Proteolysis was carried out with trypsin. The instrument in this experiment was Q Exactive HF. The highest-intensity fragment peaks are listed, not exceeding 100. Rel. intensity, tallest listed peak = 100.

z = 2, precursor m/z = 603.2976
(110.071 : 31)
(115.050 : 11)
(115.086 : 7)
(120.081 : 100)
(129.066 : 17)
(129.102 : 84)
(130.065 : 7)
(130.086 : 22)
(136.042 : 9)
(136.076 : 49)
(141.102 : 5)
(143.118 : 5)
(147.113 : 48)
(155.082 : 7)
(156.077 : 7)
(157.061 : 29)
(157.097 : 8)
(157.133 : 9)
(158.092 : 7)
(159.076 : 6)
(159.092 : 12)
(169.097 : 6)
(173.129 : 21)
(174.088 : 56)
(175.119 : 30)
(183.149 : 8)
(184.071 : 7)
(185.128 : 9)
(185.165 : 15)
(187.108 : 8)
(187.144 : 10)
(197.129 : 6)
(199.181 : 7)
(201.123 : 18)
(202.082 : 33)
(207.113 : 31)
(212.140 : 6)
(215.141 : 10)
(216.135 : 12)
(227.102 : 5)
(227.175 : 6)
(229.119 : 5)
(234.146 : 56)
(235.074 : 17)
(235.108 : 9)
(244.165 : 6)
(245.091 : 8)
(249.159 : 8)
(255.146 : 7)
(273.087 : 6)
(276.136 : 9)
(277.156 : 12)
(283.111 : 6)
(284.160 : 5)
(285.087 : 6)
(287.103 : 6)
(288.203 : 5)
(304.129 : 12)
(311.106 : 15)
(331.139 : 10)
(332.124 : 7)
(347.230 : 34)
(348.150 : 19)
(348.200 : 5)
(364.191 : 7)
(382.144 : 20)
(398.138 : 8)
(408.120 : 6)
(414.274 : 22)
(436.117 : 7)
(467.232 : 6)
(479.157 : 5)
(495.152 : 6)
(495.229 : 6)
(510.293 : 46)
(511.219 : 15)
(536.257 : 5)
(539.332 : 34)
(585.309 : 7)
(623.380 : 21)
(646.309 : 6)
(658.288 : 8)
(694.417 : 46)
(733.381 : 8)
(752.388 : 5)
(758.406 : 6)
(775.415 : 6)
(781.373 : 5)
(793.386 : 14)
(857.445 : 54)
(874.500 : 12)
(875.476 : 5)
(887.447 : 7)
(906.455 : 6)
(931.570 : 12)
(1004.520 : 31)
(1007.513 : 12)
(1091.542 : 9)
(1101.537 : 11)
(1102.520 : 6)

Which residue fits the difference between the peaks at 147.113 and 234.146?
Taking the difference yields 87.033, in agreement with serine (S), residue mass 87.032.

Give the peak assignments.
147.113 = y1 | 234.146 = y2 | 347.230 = y3 | 510.293 = y4 | 623.380 = y5 | 694.417 = y6 | 857.445 = y7 | 1004.520 = y8 | 1091.542 = y9 | 202.082 = b2 | 129.102 = y1-H2O | 130.086 = y1-NH3 | 216.135 = y2-H2O | 184.071 = b2-H2O | 331.139 = b3-H2O | 332.124 = b3-NH3 | 495.152 = b4-NH3 | 174.088 = a2 | 157.133 = int AL-CO | 173.129 = int LS-CO | 185.128 = int AL | 201.123 = int LS | 207.113 = int SF-CO | 235.074 = int M(diox)A | 235.108 = int SF | 249.159 = int LY-CO | 277.156 = int LY | 283.111 = int FM(diox)-CO | 311.106 = int FM(diox) | 382.144 = int FM(diox)A | 398.138 = int SFM(diox) | 495.229 = int FM(diox)AL | 120.081 = immonium F | 136.076 = immonium Y

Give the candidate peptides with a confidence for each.
1) NSFM(diox)ALYLSK - strong